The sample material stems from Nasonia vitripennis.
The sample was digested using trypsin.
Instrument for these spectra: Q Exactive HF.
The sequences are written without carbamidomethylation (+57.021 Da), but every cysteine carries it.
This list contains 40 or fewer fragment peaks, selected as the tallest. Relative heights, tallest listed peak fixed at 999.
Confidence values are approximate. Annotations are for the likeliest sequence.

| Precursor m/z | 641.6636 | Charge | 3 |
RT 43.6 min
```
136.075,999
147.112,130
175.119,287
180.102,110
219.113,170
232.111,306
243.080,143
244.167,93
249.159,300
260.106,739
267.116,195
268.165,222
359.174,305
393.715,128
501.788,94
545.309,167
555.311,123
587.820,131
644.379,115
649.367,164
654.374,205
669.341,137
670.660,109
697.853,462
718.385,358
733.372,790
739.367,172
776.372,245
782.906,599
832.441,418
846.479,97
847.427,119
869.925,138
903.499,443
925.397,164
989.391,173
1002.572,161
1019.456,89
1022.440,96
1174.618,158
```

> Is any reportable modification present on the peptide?
No, nothing to report.

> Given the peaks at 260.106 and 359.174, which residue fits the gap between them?
A residue mass of 99.068, that of valine (V), matches the observed gap of 99.068.

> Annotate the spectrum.
136.075 → immonium Y
175.119 → y1
232.111 → a2
260.106 → b2
359.174 → b3
501.788 → y10++
669.341 → y13++
697.853 → y14++
718.385 → y7
733.372 → y15++
782.906 → y16++
832.441 → y17++
846.479 → y8
903.499 → y9
1002.572 → y10
1174.618 → y12

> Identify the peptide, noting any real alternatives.
* VCVVAGYGDVGKGSAQSLR (confidence 99%)

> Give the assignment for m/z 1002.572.
Peak m/z 1002.572 -> y10: the last 10 residues (VGKGSAQSLR), charge 1+.

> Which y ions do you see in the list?
y1, y7, y8, y9, y10, y12, y13, y14, y15, y16 and y17.